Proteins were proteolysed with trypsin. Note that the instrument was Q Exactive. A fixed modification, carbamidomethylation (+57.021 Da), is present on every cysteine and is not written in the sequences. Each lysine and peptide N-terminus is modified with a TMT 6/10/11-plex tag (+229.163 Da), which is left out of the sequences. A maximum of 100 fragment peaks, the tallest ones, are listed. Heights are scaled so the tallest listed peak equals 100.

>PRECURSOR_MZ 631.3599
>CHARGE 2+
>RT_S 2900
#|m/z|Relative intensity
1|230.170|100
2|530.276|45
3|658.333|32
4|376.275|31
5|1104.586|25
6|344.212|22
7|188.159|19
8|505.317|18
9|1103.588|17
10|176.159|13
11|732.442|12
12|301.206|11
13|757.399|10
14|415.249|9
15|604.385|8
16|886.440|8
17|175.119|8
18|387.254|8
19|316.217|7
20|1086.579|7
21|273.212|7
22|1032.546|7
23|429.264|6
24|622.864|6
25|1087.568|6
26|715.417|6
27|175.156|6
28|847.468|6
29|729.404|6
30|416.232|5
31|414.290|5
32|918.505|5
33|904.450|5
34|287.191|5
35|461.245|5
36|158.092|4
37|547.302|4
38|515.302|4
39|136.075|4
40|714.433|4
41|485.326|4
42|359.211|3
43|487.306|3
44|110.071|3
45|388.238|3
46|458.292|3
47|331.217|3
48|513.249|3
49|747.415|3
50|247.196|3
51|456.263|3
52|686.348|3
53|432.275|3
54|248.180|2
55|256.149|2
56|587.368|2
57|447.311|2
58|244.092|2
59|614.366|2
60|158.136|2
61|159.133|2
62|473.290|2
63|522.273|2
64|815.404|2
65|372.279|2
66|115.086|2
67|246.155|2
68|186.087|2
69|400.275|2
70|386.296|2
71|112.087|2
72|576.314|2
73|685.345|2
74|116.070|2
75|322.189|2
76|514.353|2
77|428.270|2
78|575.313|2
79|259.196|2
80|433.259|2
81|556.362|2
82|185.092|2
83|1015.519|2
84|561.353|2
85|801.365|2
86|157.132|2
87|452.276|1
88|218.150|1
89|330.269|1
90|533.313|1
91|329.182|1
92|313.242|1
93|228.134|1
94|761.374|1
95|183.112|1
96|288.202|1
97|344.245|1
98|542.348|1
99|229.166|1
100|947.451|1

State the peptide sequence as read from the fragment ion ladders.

Precursor (2+) at m/z 631.3599: neutral mass 1260.705 Da.

y ladder (C-terminus first), start = water + proton (19.018):
y1 376.275: +357.257 = K(+229.16)
y2 505.317: +129.042 = E
y3 604.385: +99.068 = V
y4 732.442: +128.057 = Q
y5 847.468: +115.026 = D
y6 918.505: +71.037 = A
Final y -> MH+: 343.21 = N with the terminal +229.16

Reading the b ions from the N-terminus, with a proton (1.007) as the start:
b1 344.212: +343.205 = N with the terminal +229.16
b2 415.249: +71.037 = A
b3 530.276: +115.027 = D
b4 658.333: +128.057 = Q
b5 757.399: +99.066 = V
b6 886.440: +129.041 = E
What is left from the last b ion to MH+ less water: 357.26 = K(+229.16)

Match = NADQVEK, mass (calc.) = 1260.708 Da.

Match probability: 99%
Annotated peaks:
y1 376.275
y2 505.317
y3 604.385
y4 732.442
y5 847.468
y6 918.505
b1 344.212
b2 415.249
b3 530.276
b4 658.333
b5 757.399
b6 886.440
y2-H2O 487.306
y4-H2O 714.433
y4-NH3 715.417
b3-NH3 513.249
a1 316.217
a2 387.254
a5 729.404
whole tag 230.170